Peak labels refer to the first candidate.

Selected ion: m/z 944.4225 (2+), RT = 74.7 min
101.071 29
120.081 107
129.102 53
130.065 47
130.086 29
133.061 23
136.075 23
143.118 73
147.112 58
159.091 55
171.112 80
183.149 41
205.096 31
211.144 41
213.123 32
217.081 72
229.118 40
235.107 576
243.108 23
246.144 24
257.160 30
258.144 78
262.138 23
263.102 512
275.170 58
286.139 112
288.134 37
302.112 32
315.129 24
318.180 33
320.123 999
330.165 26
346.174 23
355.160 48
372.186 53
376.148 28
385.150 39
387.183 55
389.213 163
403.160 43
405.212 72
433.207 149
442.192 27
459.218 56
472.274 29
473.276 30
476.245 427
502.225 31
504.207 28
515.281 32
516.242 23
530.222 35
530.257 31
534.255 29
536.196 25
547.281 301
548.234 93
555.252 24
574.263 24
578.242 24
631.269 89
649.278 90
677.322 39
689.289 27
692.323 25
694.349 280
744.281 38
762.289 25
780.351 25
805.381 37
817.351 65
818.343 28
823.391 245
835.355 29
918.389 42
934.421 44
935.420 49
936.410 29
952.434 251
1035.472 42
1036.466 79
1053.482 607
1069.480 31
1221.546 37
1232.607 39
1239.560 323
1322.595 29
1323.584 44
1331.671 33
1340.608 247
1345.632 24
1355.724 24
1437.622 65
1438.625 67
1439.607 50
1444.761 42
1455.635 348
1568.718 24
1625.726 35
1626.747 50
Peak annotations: 147.112 -> y1; 275.170 -> y2; 389.213 -> y3; 476.245 -> y4; 547.281 -> y5; 694.349 -> y6; 823.391 -> y7; 952.434 -> y8; 1053.482 -> y9; 1239.560 -> y10; 1340.608 -> y11; 1455.635 -> y12; 1568.718 -> y13; 1625.726 -> y14; 263.102 -> b2; 320.123 -> b3; 433.207 -> b4; 548.234 -> b5; 649.278 -> b6; 835.355 -> b7; 936.410 -> b8; 129.102 -> y1-H2O; 130.086 -> y1-NH3; 257.160 -> y2-H2O; 258.144 -> y2-NH3; 372.186 -> y3-NH3; 459.218 -> y4-NH3; 530.257 -> y5-NH3; 677.322 -> y6-NH3; 805.381 -> y7-H2O; 934.421 -> y8-H2O; 1035.472 -> y9-H2O; 1221.546 -> y10-H2O; 1322.595 -> y11-H2O; 1323.584 -> y11-NH3; 1437.622 -> y12-H2O; 302.112 -> b3-H2O; 530.222 -> b5-H2O; 631.269 -> b6-H2O; 817.351 -> b7-H2O; 918.389 -> b8-H2O; 235.107 -> a2; 405.212 -> a4; 935.420 -> parent-H2O++; 143.118 -> internal-GL-CO; 171.112 -> internal-GL; 205.096 -> internal-FG; 217.081 -> internal-DT; 229.118 -> internal-LD; 243.108 -> internal-NQ; 286.139 -> internal-GLD; 288.134 -> internal-TW; 318.180 -> internal-FGL; 330.165 -> internal-LDT; 385.150 -> internal-DTW-H2O; 387.183 -> internal-GLDT; 403.160 -> internal-DTW; 504.207 -> internal-DTWT; 516.242 -> internal-LDTW; 101.071 -> Imm-Q; 120.081 -> Imm-F; 159.091 -> Imm-W; 1438.625 -> y12-H2O 13C
Candidates:
* DFGLDTWTEEFASNQK | almost certain, 99%
Modifications: none | Formula: C84H118N20O30 | Theoretical neutral mass: 1886.8323 Da | Precursor mass error: -1.0 ppm | Share of listed intensity explained: 87% | Bond coverage: 14 of 15 | Measured neutral mass: 1886.830 Da | Peptide ends: one end was not made by the enzyme | Order not fixed by the main ion series: D1-F2

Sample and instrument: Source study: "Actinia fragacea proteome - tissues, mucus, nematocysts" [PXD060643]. Sample organism: Actinia fragacea. Experimental condition: extract: SDT buffer protein extract, trypsin digest. The digestion used trypsin. The instrument was Q Exactive HF.